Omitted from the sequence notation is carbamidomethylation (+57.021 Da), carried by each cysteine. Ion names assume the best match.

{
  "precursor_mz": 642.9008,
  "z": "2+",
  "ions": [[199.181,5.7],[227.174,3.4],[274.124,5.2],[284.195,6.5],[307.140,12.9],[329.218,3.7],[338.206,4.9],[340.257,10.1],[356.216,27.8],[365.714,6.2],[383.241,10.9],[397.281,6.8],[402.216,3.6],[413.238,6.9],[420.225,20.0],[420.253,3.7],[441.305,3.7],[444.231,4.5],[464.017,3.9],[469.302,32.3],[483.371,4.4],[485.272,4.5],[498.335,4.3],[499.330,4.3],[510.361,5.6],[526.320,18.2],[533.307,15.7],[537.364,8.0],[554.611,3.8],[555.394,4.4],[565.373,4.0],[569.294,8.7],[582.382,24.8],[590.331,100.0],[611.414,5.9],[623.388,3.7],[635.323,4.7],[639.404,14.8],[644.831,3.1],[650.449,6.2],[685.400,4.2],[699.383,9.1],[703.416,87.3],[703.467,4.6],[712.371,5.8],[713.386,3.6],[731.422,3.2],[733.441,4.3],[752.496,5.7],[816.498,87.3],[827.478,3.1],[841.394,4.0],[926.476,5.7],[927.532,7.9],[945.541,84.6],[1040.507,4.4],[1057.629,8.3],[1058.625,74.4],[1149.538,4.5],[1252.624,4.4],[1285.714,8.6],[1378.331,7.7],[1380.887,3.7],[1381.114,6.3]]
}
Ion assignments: 307.140 y2 +CK, 420.225 y3 +L, 533.307 y4 +L, 590.331 y5 +G, 703.416 y6 +L, 816.498 y7 +I, 945.541 y8 +E, 1058.625 y9 +L, 227.174 b2 +LL, 340.257 b3 +L, 469.302 b4 +E, 582.382 b5 +I, 752.496 b7 +LG, 402.216 y3-H2O, 927.532 y8-H2O, 199.181 a2, 441.305 a4, 274.124 internal LC, 284.195 internal ILG, 338.206 internal LLE-H2O, 356.216 internal LLE, 397.281 internal ILGL, 413.238 internal EILG
Sequence: LLLEILGLLCK
Assignment confidence: 0.99
PTMs: only the fixed ones
Calculated mass: 1283.7887 Da
Precursor error: -1.3 ppm
Intensity explained: 73%
Bonds covered: 8 of 10
Neutral mass: 1283.787 Da
Termini: one end was not made by the enzyme

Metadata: This one is from Mus musculus. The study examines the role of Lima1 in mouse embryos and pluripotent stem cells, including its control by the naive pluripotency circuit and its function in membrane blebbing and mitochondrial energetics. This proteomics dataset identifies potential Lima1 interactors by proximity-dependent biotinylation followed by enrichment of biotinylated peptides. Proteins were proteolysed with trypsin. Source instrument: timsTOF Pro. Fragments with a clear isotope pattern were recalculated as singly charged ions.